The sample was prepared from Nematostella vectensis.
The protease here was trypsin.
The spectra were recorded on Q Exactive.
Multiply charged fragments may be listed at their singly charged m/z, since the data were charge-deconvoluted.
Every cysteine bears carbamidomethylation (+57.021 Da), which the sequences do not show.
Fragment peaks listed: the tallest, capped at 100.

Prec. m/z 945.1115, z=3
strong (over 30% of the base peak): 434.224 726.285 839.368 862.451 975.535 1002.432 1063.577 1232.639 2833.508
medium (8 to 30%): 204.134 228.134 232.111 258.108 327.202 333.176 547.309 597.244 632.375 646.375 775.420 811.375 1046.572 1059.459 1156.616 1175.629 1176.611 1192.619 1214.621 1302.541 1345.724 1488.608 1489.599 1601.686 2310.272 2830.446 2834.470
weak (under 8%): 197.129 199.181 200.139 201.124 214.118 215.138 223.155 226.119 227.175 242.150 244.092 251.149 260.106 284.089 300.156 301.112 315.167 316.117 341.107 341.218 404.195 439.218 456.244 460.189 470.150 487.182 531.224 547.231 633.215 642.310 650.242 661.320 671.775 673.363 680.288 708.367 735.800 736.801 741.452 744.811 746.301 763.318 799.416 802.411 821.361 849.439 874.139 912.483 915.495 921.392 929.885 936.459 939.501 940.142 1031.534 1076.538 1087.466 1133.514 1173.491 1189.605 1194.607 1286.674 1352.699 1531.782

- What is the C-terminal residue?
  K, lysine.

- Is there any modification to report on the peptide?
  Negative.

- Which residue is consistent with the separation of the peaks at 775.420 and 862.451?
  The difference is 87.031, which corresponds to serine (S), residue mass 87.032.

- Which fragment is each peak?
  {"204.13": "y(2)", "333.18": "y(3)", "434.22": "y(4)", "547.31": "y(5)", "646.38": "y(6)", "775.42": "y(7)", "862.45": "y(8)", "975.54": "y(9)", "1046.57": "y(10)", "1175.63": "y(11)", "1232.64": "y(12)", "1345.72": "y(13)", "673.36": "y(13)^2+", "1531.78": "y(15)", "251.15": "b(2)", "597.24": "b(5)", "726.29": "b(6)", "839.37": "b(7)", "1002.43": "b(8)", "1059.46": "b(9)", "1173.49": "b(10)", "1302.54": "b(11)", "680.29": "b(12)^2+", "1488.61": "b(13)", "744.81": "b(13)^2+", "1601.69": "b(14)", "929.89": "b(17)^2+", "315.17": "y(3)-H2O", "1214.62": "y(12)-H2O", "821.36": "b(7)-H2O", "671.78": "b(12)-NH3^2+", "735.80": "b(13)-H2O^2+", "921.39": "b(17)-NH3^2+", "223.16": "a(2)", "811.38": "a(7)", "197.13": "int(LT-H2O)", "201.12": "int(LS)", "215.14": "int(LT)", "244.09": "int(NE)", "258.11": "int(GEA)", "300.16": "int(GEI)", "301.11": "int(GNE)", "460.19": "int(IDCA)", "1489.60": "b(13) M+1"}

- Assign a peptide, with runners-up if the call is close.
  HIDCAEIYGNEGEIGEALSEVLTEGK [99%]

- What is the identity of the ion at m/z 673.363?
  At m/z 673.363 the ion is y(13)^2+, which denotes the last 13 residues (IGEALSEVLTEGK), charge 2+.